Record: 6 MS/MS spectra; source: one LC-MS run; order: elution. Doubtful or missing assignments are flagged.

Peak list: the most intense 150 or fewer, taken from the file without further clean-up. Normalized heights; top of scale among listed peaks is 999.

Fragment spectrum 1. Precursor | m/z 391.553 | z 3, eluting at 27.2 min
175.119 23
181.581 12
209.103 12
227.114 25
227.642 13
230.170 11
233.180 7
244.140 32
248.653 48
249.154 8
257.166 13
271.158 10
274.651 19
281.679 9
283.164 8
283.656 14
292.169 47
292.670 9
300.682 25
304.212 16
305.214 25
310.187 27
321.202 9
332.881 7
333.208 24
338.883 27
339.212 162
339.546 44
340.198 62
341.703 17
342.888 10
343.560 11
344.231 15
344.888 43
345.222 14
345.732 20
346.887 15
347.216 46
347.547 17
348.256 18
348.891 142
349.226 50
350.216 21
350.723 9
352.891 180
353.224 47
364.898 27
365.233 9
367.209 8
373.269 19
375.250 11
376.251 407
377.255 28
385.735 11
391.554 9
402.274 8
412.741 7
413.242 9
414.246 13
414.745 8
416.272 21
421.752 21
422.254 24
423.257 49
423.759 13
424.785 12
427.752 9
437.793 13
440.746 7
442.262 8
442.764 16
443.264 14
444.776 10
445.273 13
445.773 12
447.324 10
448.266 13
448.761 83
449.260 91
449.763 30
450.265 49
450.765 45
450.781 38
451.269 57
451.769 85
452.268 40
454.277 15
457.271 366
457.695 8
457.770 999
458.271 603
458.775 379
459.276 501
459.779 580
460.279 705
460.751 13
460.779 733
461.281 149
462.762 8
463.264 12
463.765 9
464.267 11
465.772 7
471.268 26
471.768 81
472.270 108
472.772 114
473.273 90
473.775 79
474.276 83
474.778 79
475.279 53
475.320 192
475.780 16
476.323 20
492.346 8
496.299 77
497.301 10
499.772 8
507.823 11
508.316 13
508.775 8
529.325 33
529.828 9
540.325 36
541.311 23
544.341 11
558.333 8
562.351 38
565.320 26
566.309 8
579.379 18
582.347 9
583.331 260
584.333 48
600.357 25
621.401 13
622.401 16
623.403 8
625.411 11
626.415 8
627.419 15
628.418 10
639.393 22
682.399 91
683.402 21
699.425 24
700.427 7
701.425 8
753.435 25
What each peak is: 175.119 y_1 | 244.140 y_2-H3PO4 | 257.166 y_4-H3PO4^2 | 300.682 y_5-H3PO4^2 | 305.214 intact tag | 348.256 a_1 | 350.216 y_6-H3PO4^2 | 350.723 b_4-H2O^2 | 376.251 b_1 | 377.255 b_1 isotope | 391.554 prec^3 | 416.272 b_5^2 | 447.324 a_2 | 450.781 b_6-H3PO4^2 | 475.320 b_2 | 476.323 b_2 isotope | 499.772 b_6^2 | 544.341 b_3-H2O | 562.351 b_3 | 600.357 y_5-H3PO4 | 699.425 y_6-H3PO4 | 700.427 y_6-H3PO4 isotope | 701.425 b_4-NH3
Proposed sequence: [TMTpro]-AVSRLS[Phospho]R (90%)
Matched intensity: 10%

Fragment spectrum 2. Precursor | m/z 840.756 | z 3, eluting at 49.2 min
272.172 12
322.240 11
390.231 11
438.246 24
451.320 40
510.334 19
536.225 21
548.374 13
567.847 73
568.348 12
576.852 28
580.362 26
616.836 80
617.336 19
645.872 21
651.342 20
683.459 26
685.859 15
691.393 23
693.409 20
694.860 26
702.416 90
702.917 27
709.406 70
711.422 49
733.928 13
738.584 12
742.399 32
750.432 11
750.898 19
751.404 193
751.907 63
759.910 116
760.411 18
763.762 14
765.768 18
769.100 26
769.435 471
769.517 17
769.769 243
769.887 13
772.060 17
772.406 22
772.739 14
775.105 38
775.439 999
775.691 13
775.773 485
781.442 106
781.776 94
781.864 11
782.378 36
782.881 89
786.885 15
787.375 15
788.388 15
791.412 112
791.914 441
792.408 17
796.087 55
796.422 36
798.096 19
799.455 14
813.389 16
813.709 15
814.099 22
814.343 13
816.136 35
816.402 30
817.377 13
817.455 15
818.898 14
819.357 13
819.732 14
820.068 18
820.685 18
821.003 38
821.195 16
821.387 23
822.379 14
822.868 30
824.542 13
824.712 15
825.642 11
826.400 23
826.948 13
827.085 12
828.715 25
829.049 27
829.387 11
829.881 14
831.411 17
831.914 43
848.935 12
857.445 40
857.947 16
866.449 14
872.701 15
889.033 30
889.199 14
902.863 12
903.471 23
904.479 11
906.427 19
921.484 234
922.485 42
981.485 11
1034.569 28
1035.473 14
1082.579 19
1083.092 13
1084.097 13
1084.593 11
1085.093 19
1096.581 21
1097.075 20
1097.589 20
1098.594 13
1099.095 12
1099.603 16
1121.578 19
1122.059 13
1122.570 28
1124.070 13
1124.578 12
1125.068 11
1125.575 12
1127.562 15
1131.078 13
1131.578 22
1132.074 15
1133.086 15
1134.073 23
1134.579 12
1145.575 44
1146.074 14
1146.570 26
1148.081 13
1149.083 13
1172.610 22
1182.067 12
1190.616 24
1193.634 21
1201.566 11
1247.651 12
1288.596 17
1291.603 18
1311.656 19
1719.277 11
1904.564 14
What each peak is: 451.320 y_1 | 510.334 b_4-H3PO4^2 | 567.847 b_5-H3PO4^2 | 568.348 b_5-H3PO4^2 isotope | 580.362 y_2 | 616.836 b_5^2 | 617.336 b_5^2 isotope | 651.342 b_6-H3PO4^2 | 691.393 y_3-H2O | 694.860 b_7-H3PO4^2 | 709.406 y_3 | 751.404 b_8-H3PO4^2 | 751.907 b_8-H3PO4^2 isotope | 857.445 b_10-H3PO4^2 | 857.947 b_10-H3PO4^2 isotope | 903.471 y_5-H2O | 904.479 y_5-H2O isotope | 906.427 b_10^2 | 921.484 y_5 | 922.485 y_5 isotope | 981.485 y_12-H3PO4^2 | 1034.569 y_6 | 1035.473 b_12^2 | 1190.616 y_8-H3PO4 | 1288.596 y_8
Proposed sequence: [TMTpro]-RK[TMTpro]GS[Phospho]DS[Phospho]SIPDEEK[TMTpro] (75%); alternatively [TMTpro]-RK[TMTpro]GS[Phospho]DSS[Phospho]IPDEEK[TMTpro] (20%)
These differ only in where the modification sits.
Source protein: Probable JmjC domain-containing histone demethylation protein 2C (Jmjd1c, Q69ZK6) | Residues: 132-144

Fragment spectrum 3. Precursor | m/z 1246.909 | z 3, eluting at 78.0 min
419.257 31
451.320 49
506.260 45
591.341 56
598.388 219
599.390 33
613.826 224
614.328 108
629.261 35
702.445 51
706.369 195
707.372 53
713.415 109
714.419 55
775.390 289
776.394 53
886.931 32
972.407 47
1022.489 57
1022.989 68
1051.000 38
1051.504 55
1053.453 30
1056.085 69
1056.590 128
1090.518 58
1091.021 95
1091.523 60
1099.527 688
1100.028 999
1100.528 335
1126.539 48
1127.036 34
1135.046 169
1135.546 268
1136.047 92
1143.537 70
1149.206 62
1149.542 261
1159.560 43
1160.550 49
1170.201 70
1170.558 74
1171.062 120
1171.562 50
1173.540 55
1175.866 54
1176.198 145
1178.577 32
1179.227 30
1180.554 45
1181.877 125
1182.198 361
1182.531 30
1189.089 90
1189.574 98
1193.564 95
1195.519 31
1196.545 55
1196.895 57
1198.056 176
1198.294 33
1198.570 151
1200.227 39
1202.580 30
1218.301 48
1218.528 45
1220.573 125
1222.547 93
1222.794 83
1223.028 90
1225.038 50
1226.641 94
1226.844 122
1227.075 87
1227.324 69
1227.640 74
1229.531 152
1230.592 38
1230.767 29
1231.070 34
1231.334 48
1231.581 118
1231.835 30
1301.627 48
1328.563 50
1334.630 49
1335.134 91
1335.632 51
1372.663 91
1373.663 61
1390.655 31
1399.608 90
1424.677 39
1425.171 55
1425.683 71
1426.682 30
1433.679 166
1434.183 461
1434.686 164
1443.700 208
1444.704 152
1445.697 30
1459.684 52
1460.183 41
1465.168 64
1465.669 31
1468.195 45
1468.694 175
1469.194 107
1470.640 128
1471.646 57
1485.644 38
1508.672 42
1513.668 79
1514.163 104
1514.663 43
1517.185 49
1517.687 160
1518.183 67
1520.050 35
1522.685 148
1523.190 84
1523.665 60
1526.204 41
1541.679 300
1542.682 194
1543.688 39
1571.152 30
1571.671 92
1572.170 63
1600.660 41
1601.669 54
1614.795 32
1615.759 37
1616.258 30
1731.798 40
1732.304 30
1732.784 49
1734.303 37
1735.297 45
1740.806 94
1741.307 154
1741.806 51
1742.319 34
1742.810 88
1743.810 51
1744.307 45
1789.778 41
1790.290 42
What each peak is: 419.257 b_1 | 451.320 y_1 | 591.341 b_3 | 598.388 y_2 | 599.390 y_2 isotope | 613.826 y_8^2 | 614.328 y_8^2 isotope | 706.369 b_4 | 707.372 b_4 isotope | 713.415 y_3 | 714.419 y_3 isotope | 775.390 b_5-H3PO4 | 776.394 b_5-H3PO4 isotope | 886.931 y_13^2 | 1022.489 y_16^2 | 1022.989 y_16^2 isotope | 1051.000 y_17^2 | 1051.504 y_17^2 isotope | 1053.453 b_7-H2O | 1090.518 y_18-H2O^2 | 1091.021 y_18-NH3^2 | 1091.523 y_18-NH3^2 isotope | 1099.527 y_18^2 | 1100.028 y_18^2 isotope | 1100.528 y_18^2 2nd isotope | 1126.539 y_19-NH3^2 | 1127.036 y_19-NH3^2 isotope | 1135.046 y_19^2 | 1135.546 y_19^2 isotope | 1136.047 y_19^2 2nd isotope | 1159.560 b_9-H3PO4 | 1170.558 y_20^2 | 1171.062 y_20^2 isotope | 1171.562 y_20^2 2nd isotope | 1226.641 y_8 | 1230.592 b_10-H3PO4 | 1301.627 b_11-H3PO4 | 1328.563 b_10 | 1334.630 y_24^2 | 1335.134 y_24^2 isotope | 1335.632 y_24^2 2nd isotope | 1372.663 b_12-H3PO4 | 1373.663 b_12-H3PO4 isotope | 1399.608 b_11 | 1424.677 y_26-H2O^2 | 1425.171 y_26-H2O^2 isotope | 1425.683 y_26-H2O^2 2nd isotope | 1433.679 y_26^2 | 1434.183 y_26^2 isotope | 1434.686 y_26^2 2nd isotope | 1443.700 b_13-H3PO4 | 1444.704 b_13-H3PO4 isotope | 1445.697 b_13-H3PO4 2nd isotope | 1468.195 y_27-H3PO4^2 | 1470.640 b_12 | 1471.646 b_12 isotope | 1508.672 y_27-NH3^2 | 1513.668 b_28^2 | 1514.163 b_28^2 isotope | 1514.663 b_28^2 2nd isotope | 1517.185 y_27^2 | 1517.687 y_27^2 isotope | 1518.183 y_27^2 2nd isotope | 1523.665 b_13-H2O | 1541.679 b_13 | 1542.682 b_13 isotope | 1543.688 b_13 2nd isotope | 1614.795 y_11
Proposed sequence: [TMTpro]-NTADS[Phospho]PTGEAAAAPGPSSSAC[Carbamidomethyl]LDAGRNDDFK[TMTpro] (98%)
Matched intensity: 58% | Source protein: NHS-like protein 2 (Nhsl2, B1AXH1) | Residues: 1141-1171

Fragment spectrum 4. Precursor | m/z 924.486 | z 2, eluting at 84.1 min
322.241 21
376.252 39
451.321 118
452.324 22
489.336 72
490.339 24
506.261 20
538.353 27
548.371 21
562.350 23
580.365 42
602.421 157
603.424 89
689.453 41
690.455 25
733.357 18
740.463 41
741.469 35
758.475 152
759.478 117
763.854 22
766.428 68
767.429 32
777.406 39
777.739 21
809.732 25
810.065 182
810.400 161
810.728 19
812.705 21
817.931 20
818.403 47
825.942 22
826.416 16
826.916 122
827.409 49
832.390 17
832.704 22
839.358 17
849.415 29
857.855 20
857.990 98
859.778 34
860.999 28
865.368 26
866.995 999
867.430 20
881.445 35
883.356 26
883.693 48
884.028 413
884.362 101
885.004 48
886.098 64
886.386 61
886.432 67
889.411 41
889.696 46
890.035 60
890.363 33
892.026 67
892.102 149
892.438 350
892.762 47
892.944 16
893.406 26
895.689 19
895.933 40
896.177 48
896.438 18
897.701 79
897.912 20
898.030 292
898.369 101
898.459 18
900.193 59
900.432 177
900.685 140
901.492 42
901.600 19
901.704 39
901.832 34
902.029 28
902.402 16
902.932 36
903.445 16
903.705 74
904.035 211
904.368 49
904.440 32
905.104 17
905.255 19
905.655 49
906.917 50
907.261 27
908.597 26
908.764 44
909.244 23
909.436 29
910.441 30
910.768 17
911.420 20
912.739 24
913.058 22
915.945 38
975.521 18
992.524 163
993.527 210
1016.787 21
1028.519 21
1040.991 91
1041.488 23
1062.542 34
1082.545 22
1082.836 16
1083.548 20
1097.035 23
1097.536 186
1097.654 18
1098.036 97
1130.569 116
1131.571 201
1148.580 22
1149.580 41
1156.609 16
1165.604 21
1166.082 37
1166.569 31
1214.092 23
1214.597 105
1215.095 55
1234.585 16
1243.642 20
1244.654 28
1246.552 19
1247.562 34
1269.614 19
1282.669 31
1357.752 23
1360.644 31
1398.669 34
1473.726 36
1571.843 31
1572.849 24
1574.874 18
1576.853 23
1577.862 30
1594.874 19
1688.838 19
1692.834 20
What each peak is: 376.252 b_1 | 451.321 y_1 | 452.324 y_1 isotope | 489.336 b_2 | 490.339 b_2 isotope | 562.350 y_2-H2O | 580.365 y_2 | 602.421 b_3 | 603.424 b_3 isotope | 689.453 b_4 | 690.455 b_4 isotope | 758.475 b_5-H3PO4 | 759.478 b_5-H3PO4 isotope | 766.428 y_4 | 767.429 y_4 isotope | 992.524 y_6 | 1082.545 b_7 | 1083.548 b_7 isotope | 1148.580 y_8-H3PO4 | 1246.552 y_8
Proposed sequence: [TMTpro]-ALLSS[Phospho]PEGEEK[TMTpro] (90%)
Matched intensity: 14% | Source protein: E3 ubiquitin-protein ligase MYCBP2 (Mycbp2, Q7TPH6) | Residues: 3999-4009

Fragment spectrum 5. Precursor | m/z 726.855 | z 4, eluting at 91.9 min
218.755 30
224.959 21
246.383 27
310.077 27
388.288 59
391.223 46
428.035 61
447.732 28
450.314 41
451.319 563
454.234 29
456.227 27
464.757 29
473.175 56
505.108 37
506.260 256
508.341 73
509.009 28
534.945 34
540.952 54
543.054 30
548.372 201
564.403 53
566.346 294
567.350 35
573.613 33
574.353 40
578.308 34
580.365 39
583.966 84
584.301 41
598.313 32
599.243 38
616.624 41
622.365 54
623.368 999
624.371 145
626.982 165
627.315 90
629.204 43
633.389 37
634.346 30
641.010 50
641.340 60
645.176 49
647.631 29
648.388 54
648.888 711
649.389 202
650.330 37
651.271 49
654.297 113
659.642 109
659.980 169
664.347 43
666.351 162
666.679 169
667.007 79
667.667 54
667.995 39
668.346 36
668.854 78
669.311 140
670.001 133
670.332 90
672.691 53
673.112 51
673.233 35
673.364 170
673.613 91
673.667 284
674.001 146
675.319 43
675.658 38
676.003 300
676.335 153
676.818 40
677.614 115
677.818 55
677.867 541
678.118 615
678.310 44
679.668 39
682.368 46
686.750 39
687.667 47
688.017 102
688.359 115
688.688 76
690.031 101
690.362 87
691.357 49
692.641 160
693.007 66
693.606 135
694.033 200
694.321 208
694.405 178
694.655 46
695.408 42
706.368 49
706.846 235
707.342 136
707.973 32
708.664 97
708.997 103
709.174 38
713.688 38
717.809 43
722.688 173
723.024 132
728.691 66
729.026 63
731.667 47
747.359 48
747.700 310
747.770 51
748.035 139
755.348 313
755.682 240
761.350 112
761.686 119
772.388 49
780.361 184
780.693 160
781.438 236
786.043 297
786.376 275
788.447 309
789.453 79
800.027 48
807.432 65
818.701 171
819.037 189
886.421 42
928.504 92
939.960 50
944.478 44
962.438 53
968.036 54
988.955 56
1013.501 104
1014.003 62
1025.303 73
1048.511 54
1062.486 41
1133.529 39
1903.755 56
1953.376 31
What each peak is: 391.223 y_5^2 | 451.319 y_1 | 464.757 y_6^2 | 566.346 y_2 | 567.350 y_2 isotope | 573.613 b_11^3 | 574.353 b_3-H3PO4 | 578.308 b_7^2 | 616.624 b_12^3 | 623.368 y_3 | 624.371 y_3 isotope | 659.642 b_13^3 | 659.980 b_13^3 isotope | 673.667 y_14^3 | 674.001 y_14^3 isotope | 694.405 y_4 | 695.408 y_4 isotope | 706.846 y_10^2 | 707.342 y_10^2 isotope | 708.664 b_14^3 | 708.997 b_14^3 isotope | 761.350 b_16^3 | 761.686 b_16^3 isotope | 780.361 b_17^3 | 780.693 b_17^3 isotope | 781.438 y_5 | 788.447 b_5-H3PO4 | 789.453 b_5-H3PO4 isotope | 818.701 b_18^3 | 819.037 b_18^3 isotope | 886.421 b_5 | 928.504 y_6 | 939.960 b_13-H3PO4^2 | 988.955 b_13^2 | 1013.501 b_14-H3PO4^2 | 1014.003 b_14-H3PO4^2 isotope | 1062.486 b_14^2
Proposed sequence: [TMTpro]-SIS[Phospho]VDIRRT[Phospho]PEEEFSAGDK[TMTpro] (60%); alternatively [TMTpro]-S[Phospho]ISVDIRRT[Phospho]PEEEFSAGDK[TMTpro] (35%)
These differ only in where the modification sits.
Source protein: Ankyrin repeat domain-containing protein 11 (Ankrd11, E9Q4F7) | Residues: 1775-1793

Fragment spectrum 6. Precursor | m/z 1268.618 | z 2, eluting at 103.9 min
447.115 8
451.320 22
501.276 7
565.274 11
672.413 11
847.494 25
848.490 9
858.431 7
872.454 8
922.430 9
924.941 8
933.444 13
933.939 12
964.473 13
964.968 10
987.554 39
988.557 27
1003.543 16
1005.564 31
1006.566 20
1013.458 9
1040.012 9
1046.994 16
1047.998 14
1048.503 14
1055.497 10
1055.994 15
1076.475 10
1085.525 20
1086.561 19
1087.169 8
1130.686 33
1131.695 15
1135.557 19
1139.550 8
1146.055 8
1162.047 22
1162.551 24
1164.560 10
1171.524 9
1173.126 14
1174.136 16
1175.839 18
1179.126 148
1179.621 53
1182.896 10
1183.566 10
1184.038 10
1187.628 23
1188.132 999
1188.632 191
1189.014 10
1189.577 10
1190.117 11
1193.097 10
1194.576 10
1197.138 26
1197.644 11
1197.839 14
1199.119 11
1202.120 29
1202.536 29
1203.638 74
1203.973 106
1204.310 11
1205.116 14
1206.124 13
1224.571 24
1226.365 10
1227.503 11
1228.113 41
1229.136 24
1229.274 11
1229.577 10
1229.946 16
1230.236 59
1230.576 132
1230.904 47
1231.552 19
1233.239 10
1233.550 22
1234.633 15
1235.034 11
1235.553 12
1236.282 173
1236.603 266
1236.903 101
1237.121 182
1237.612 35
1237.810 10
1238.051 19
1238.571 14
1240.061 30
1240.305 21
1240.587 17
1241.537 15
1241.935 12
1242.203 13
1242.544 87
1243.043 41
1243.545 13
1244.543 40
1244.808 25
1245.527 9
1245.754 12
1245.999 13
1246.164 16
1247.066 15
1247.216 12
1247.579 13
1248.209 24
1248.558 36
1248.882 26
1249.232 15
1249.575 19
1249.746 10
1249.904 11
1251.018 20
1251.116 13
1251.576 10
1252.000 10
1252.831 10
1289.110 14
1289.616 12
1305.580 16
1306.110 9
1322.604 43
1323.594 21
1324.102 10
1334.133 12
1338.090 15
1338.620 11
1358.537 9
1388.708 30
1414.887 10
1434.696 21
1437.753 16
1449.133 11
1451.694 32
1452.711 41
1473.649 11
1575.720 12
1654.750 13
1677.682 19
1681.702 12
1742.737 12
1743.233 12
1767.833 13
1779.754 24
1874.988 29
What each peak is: 501.276 y_5-CH4SO | 565.274 y_5 | 672.413 b_4-H3PO4 | 858.431 y_8-CH4SO | 922.430 y_8 | 987.554 b_7-H3PO4 | 988.557 b_7-H3PO4 isotope | 1085.525 b_7 | 1164.560 y_10 | 1251.576 y_11 | 1338.620 y_12 | 1434.696 y_13-NH3 | 1451.694 y_13
Proposed sequence: [TMTpro]-ARAS[Phospho]LSDLSSLEEVEGM[Oxidation]SVR (30%); alternatively [TMTpro]-ARASLS[Phospho]DLSSLEEVEGM[Oxidation]SVR (30%)
These differ only in where the modification sits.

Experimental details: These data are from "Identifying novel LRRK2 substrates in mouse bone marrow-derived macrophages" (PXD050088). Sample species: Mus musculus. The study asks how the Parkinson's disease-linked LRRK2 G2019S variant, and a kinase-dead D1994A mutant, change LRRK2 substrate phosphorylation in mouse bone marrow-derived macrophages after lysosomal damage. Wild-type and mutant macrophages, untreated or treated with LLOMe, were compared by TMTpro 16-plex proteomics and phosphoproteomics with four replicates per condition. Cells lysed in urea buffer, reduced, alkylated, digested with LysC and trypsin, TMTpro 16-plex labelled and pooled. Phosphopeptides enriched by sequential metal oxide affinity chromatography (SMOAC), basic reversed-phase fractionated, analysed on an Orbitrap Eclipse with HCD MS2 or SPS MS3. The proteins were cleaved with trypsin. Setup: Orbitrap Eclipse, CID.